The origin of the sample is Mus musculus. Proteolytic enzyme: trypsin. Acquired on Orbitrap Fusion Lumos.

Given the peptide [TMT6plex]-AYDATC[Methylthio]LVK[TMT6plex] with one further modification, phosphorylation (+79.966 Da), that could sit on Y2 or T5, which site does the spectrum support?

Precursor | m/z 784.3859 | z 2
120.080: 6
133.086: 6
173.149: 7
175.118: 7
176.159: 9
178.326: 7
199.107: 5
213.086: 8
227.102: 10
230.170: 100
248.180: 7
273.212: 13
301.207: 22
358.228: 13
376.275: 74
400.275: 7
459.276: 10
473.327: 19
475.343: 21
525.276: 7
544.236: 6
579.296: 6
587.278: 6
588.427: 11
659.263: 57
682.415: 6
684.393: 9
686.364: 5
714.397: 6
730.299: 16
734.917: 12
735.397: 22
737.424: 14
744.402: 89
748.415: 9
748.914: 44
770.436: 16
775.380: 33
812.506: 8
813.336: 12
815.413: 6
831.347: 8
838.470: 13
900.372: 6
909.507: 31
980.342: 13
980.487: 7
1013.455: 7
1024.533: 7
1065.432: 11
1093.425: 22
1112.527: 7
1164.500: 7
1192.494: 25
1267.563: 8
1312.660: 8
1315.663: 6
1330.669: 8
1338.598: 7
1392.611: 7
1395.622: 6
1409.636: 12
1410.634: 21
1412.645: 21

Modification at Y2 explains b3 at 659.263, b4 at 730.299 and y6 at 909.507; modification at T5 does not. The modification sits at Y2, so the peptide is [TMT6plex]-AY[Phospho]DATC[Methylthio]LVK[TMT6plex].

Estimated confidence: 99%
Ion assignments: 230.170: intact tag; 273.212: a1; 301.207: b1; 376.275: y1; 475.343: y2; 544.236: b2; 588.427: y3; 659.263: b3; 730.299: b4; 735.397: prec-H3PO4^2; 737.424: y4; 775.380: prec-H2O^2; 813.336: b5-H2O; 831.347: b5; 838.470: y5; 909.507: y6; 980.342: b6; 1024.533: y7; 1065.432: a7; 1093.425: b7; 1164.500: a8; 1192.494: b8; 1267.563: y8